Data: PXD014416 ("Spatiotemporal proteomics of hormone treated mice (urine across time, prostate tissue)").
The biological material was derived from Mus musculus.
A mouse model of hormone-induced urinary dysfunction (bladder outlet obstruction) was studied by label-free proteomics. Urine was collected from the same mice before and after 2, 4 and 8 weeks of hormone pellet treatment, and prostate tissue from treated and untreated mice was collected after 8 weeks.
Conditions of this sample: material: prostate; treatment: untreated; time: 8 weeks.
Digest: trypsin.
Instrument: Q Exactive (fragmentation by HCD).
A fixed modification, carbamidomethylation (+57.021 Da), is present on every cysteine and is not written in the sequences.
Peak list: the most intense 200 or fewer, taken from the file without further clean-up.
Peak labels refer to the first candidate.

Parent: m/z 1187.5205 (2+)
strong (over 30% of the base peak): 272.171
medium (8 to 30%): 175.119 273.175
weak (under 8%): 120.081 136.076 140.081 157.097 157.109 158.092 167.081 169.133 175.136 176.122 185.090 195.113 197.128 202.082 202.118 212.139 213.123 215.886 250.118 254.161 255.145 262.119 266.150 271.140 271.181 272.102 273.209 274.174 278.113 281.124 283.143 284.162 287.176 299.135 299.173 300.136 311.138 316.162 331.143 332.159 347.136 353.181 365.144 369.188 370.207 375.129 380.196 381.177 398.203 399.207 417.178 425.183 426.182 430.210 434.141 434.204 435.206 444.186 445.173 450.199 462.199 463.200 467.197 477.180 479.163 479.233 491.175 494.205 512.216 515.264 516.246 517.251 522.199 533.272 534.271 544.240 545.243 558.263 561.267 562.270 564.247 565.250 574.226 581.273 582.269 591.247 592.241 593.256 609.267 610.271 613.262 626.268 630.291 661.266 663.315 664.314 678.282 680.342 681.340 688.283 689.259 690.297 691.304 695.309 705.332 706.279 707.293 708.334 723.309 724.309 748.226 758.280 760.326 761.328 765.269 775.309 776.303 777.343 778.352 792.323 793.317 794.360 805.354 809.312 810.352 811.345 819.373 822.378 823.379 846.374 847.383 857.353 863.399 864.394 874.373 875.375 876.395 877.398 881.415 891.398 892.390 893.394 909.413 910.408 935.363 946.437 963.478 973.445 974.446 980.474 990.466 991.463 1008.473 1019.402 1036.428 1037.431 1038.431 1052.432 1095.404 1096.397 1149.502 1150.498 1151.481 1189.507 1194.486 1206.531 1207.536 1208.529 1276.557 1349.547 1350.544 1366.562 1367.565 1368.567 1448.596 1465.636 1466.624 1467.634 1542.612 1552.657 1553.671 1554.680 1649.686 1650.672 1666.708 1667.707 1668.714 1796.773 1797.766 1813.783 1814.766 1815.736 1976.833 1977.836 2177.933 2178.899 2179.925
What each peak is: 175.12 is y1, 272.17 is y2, 558.26 is y5, 705.33 is y6, 819.37 is y7, 876.40 is y8, 1036.43 is y9, 1149.50 is y10, 1206.53 is y11, 1366.56 is y12, 1465.64 is y13, 1552.66 is y14, 1666.71 is y15, 1813.78 is y16, 1976.83 is y17, 197.13 is b2, 284.16 is b3, 398.20 is b4, 561.27 is b5, 708.33 is b6, 822.38 is b7, 909.41 is b8, 1008.47 is b9, 157.11 is y1-H2O, 158.09 is y1-NH3, 254.16 is y2-H2O, 255.15 is y2-NH3, 369.19 is y3-H2O, 1019.40 is y9-NH3, 1189.51 is y11-NH3, 1349.55 is y12-NH3, 1448.60 is y13-NH3, 1649.69 is y15-NH3, 266.15 is b3-H2O, 380.20 is b4-H2O, 381.18 is b4-NH3, 544.24 is b5-NH3, 691.30 is b6-NH3, 805.35 is b7-NH3, 891.40 is b8-H2O, 892.39 is b8-NH3, 990.47 is b9-H2O, 1151.48 is b10-NH3, 169.13 is a2, 370.21 is a4, 533.27 is a5, 680.34 is a6, 881.42 is a8, 157.10 is internal PS-CO, 167.08 is internal PS-H2O, 185.09 is internal PS, 202.08 is internal SN, 250.12 is internal NY-CO, 262.12 is internal FN, 278.11 is internal NY, 281.12 is internal PSN-H2O, 283.14 is internal YF-CO, 299.14 is internal PSN, 311.14 is internal YF, 331.14 is internal CGL, 347.14 is internal SVC, 365.14 is internal SNY, 425.18 is internal NYF, 430.21 is internal VCGL, 462.20 is internal PSNY, 491.18 is internal CGLC, 512.22 is internal SNYF, 609.27 is internal PSNYF, 723.31 is internal PSNYFN, 120.08 is imm(F), 136.08 is imm(Y), 176.12 is y1 iso1, 273.18 is y2 iso1, 300.14 is internal PSN iso1, 399.21 is b4 iso1, 426.18 is internal NYF iso1, 463.20 is internal PSNY iso1, 534.27 is a5 iso1, 545.24 is b5-NH3 iso1, 562.27 is b5 iso1, 610.27 is internal PSNYF iso1, 681.34 is a6 iso1, 724.31 is internal PSNYFN iso1, 823.38 is b7 iso1, 877.40 is y8 iso1, 893.39 is b8-NH3 iso1, 910.41 is b8 iso1, 991.46 is b9-H2O iso1, 1037.43 is y9 iso1, 1038.43 is y9 iso2, 1150.50 is y10 iso1, 1207.54 is y11 iso1, 1208.53 is y11 iso2, 1350.54 is y12-NH3 iso1, 1367.57 is y12 iso1, 1368.57 is y12 iso2, 1553.67 is y14 iso1, 1554.68 is y14 iso2, 1667.71 is y15 iso1, 1668.71 is y15 iso2, 1977.84 is y17 iso1
Leading candidate: VPSNYFNSVCGLCGNFNGDPR
Estimated confidence: high, 99%
Monoisotopic mass: 2373.0266 Da; Bond coverage: 17 of 20; Taxon: Mus musculus; Measured neutral mass: 2373.026 Da; Order not shown by the fragments: V1-P2, N17-D19